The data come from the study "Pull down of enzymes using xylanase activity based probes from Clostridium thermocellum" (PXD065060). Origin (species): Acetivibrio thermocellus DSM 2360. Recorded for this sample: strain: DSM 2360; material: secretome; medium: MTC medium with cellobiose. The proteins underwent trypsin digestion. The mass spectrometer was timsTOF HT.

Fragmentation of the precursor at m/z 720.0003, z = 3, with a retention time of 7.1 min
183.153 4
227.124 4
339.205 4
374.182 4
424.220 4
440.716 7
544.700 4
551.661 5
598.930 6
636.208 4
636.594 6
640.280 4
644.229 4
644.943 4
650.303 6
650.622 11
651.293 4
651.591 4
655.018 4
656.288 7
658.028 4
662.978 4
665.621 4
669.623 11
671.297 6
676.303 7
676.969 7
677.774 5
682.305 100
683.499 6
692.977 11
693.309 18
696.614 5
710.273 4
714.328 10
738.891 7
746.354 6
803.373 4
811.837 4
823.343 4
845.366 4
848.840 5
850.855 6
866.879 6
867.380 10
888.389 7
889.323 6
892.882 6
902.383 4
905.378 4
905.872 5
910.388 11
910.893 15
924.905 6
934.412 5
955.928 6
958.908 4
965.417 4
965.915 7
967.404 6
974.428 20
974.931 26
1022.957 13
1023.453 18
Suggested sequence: unknown